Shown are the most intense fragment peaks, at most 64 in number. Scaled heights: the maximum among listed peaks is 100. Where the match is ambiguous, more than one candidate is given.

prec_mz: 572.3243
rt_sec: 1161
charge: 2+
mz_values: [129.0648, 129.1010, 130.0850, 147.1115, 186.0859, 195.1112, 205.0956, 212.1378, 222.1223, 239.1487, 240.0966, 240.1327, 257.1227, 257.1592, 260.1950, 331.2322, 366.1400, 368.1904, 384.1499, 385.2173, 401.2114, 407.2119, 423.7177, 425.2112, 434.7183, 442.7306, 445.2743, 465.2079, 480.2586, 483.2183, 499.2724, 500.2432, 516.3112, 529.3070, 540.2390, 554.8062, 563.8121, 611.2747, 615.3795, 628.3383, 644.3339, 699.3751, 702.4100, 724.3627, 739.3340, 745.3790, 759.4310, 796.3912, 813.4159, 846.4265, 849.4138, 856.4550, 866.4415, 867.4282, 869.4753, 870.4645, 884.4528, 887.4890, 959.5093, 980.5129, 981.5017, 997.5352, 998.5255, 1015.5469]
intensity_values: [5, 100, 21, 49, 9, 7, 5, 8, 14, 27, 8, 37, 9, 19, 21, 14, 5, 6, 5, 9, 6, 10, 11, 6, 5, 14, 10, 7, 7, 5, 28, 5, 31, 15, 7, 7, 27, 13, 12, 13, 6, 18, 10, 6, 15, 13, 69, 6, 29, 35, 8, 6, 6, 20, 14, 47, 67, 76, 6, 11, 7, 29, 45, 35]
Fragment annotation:
ion	m/z
y1 +K	147.11
y2 +I	260.20
y3 +A	331.23
y4 +N	445.27
y5 +A	516.31
y6 +V	615.38
y7 +S	702.41
y8 +G	759.43
y9 +Q	887.49
y10 +Q	1015.55
b2 +KQ	257.16
b3 +Q	385.22
b6 +GSV	628.34
b7 +A	699.38
b8 +N	813.42
b8²⁺	407.21
b9 +A	884.45
b9²⁺	442.73
b10 +I	997.54
b10²⁺	499.27
y1-H2O	129.10
y1-NH3	130.09
y9-H2O	869.48
y9-NH3	870.46
y10-NH3	998.53
b2-H2O	239.15
b2-NH3	240.13
b3-NH3	368.19
b4-NH3	425.21
b8-NH3	796.39
b9-H2O	866.44
b9-NH3	867.43
b10-NH3	980.51
a9	856.46
p-NH3²⁺	563.81
int QG	186.09
int QQ	257.12
Possible identities:
#1 KQQGSVANAIK: 99%
Mods: none; Mass error: -5.9 ppm; Matched intensity: 80%; Species: Flavobacterium johnsoniae; Neutral mass: 1142.634 Da; Cleavage: one end was not made by the enzyme; Residues whose order the peaks leave open: none

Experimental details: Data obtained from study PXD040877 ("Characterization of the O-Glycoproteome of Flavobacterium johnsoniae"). The sample originates from Flavobacterium johnsoniae UW101. Experimental condition: strain: UW101; material: soluble fraction; extract: SDS-PAGE gel bands, trypsin digest. The protease used was trypsin. MS/MS acquired on Orbitrap Fusion Lumos.